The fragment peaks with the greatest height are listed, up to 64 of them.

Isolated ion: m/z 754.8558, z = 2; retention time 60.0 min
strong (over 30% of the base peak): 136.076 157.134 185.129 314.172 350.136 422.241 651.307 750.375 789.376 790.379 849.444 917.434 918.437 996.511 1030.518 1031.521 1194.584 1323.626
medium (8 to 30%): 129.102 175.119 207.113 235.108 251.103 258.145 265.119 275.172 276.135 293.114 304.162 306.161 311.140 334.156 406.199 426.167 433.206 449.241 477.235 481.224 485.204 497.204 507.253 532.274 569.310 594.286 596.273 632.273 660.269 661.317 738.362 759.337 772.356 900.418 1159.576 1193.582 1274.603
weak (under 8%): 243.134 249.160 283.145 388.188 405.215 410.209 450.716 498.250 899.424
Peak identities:
- y1 +R, 175.119
- y5, 507.253
- y6 +S, 594.286
- y7 +G, 651.307
- y8 +V, 750.375
- y9 +V, 849.444
- y10 +F, 996.511
- y11 +Y, 1159.576
- y12 +D, 1274.603
- b2 +YA, 235.108
- b3 +D, 350.136
- b5 +YF, 660.269
- b6 +V, 759.337
- y4-17, 433.206
- a2, 207.113
- a5, 632.273
- YFV internal, 410.209
- DYF internal, 426.167
- ADYF internal, 497.204
- imm(Y), 136.076
Putative peptide: YADYFVVGSGTSSR
Certainty: 0.99
Chemical formula: C67H97N17O23; Monoisotopic mass: 1507.6943 Da; Precursor error: +1.8 ppm; Intensity explained: 38%; Bonds covered: 9 of 13; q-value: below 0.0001; Observed mass: 1507.697 Da
Probable second peptide in the scan: ALEYLQQEVEER/2 at m/z 753.88, with b2 185.129, y2 304.162, b3 314.172, b4 477.235, y4 532.274, y5 661.317, y6 789.376, y7 917.434, y8 1030.518, y9 1193.582

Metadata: Sample from Cricetulus griseus. Sample conditions: strain: CHO-K1GS (non-antibody producing); material: cell pellet; medium: CD FortiCHO with 4 mM L-glutamine; treatment: cycloheximide before harvest; dose: 100 µg/ml for 5 min; time: 96 h (exponential phase). Proteolysis was carried out with trypsin. MS instrument: Orbitrap Eclipse | fragmentation: HCD.